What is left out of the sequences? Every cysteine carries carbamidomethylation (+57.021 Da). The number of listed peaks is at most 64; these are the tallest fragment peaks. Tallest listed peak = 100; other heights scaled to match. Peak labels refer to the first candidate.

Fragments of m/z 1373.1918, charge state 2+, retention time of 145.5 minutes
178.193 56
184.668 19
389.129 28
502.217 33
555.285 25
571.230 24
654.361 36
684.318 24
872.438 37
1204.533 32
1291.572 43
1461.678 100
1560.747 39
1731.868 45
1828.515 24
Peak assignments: {"1461.678": "y14", "1291.572": "y12", "1560.747": "y15", "654.361": "y6", "502.217": "internal IPMC", "1204.533": "y11", "389.129": "internal PMC", "555.285": "y5", "684.318": "b6-H2O"}
Peptide: ISIPMCLSLGLVGLSFCGADVGGFFK, probability 60%
Observed mass: 2744.369 Da

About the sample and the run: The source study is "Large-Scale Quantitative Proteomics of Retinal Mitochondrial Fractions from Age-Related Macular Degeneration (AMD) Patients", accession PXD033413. Taxon: Homo sapiens. The sample: material: retinal pigment epithelium, organelle-enriched fraction; clinical group: no AMD (Minnesota Grading System stage 1). The digestion used trypsin. The peptides were measured on Orbitrap Fusion Lumos.